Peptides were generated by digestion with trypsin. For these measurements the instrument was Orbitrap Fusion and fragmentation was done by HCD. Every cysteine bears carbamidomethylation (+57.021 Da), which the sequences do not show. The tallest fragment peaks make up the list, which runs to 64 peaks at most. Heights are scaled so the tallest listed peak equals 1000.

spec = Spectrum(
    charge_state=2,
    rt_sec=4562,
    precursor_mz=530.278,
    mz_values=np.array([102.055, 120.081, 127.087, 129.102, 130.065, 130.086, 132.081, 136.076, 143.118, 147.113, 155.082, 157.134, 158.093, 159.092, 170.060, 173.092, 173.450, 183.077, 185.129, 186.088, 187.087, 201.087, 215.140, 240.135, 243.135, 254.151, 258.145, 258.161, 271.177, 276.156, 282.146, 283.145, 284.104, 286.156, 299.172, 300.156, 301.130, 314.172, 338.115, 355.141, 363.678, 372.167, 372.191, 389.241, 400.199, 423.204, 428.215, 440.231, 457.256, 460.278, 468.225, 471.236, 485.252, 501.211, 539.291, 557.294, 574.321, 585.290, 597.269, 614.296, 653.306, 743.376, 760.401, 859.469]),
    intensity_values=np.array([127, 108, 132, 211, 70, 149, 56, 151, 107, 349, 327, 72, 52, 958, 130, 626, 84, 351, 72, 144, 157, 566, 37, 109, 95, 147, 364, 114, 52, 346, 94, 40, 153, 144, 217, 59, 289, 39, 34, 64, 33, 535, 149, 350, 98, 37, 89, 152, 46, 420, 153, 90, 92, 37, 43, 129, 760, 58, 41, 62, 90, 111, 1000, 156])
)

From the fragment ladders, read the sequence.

The precursor appears at m/z 530.278 with charge 2+; its neutral mass is 1058.541 Da.

y series, C-terminal residue first, counted from water plus a proton (19.018):
y1 147.113: +128.095 = K
y2 276.156: +129.043 = E
y3 389.241: +113.085 = L/I
y4 460.278: +71.037 = A
y5 574.321: +114.043 = N
y6 760.401: +186.080 = W
y7 859.469: +99.068 = V
MH+ - last y ion: 200.08 = maybe A + E; order not shown

b series, read from the N-terminus, beginning at a proton (1.007):
b2 201.087: +200.080 = maybe A + E; order not shown
b3 300.156: +99.069 = V

Sequence with mass gaps: {200.080}VWNALEK. L stands for leucine or isoleucine, which have the same mass.

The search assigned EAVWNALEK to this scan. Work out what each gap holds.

200.080 Da is EA, whose residues add up to 200.080.
The whole peptide comes to 1058.540 Da, against 1058.541 measured.

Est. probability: 99%
Ion assignments: 760.401 = y6; 159.092 = imm. W; 574.321 = y5; 173.092 = a2; 201.087 = b2; 372.167 = int. WNA; 460.278 = y4; 258.145 = y2-H2O; 183.077 = b2-H2O; 389.241 = y3; 147.113 = y1; 276.156 = y2; 301.130 = int. WN; 299.172 = int. NAL; 129.102 = y1-H2O; 859.469 = y7; 468.225 = b4-H2O; 372.191 = y6-NH3++; 130.086 = y1-NH3; 286.156 = int. VW; 186.088 = int. NA; 557.294 = y5-NH3; 102.055 = a1; 258.161 = int. VW-CO; 743.376 = y6-NH3; 400.199 = int. VWN; 243.135 = int. LE; 282.146 = b3-H2O; 485.252 = int. WNAL; 471.236 = int. AVWN; 653.306 = b6-H2O; 428.215 = int. NALE; 157.134 = int. AL-CO; 185.129 = int. AL; 300.156 = b3; 158.093 = int. NA-CO; 314.172 = int. ALE; 215.140 = int. LE-CO